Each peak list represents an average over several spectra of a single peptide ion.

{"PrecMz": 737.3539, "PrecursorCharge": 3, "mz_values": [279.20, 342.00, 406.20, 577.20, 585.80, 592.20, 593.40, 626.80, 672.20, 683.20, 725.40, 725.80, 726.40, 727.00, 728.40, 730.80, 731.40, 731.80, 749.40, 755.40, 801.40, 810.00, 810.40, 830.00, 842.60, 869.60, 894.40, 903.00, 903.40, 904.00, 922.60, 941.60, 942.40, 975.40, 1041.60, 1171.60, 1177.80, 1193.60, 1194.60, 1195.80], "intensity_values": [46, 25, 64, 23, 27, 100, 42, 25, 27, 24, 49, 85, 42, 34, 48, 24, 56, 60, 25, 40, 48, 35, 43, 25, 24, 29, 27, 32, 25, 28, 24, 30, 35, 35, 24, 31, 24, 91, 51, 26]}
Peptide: KNNISWVVVGDENYGEGSSR
Match probability: 99%
Chemical formula: C94H144N28O34
Intensity explained: 46%
Peak annotations:
y6: 592.20
y4: 406.20
parent-H2O³⁺: 731.80
b6-H2O or y14-H2O²⁺: 725.40
b13²⁺: 728.40
b5²⁺: 279.20
y7: 755.40
b18²⁺: 975.40
b14²⁺: 810.00
b16²⁺: 903.00
b8: 941.60
y8: 869.60
y11²⁺: 585.80
b16-H2O²⁺ or b16-NH3²⁺: 894.40
b17-H2O²⁺: 922.60
y19²⁺: 1041.60
b7: 842.60
y11-H2O²⁺ or y11-NH3²⁺: 577.20

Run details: The specimen is from Danio rerio. Tandem mass spectra were obtained by CID. Fragment tolerance: 0.5 m/z.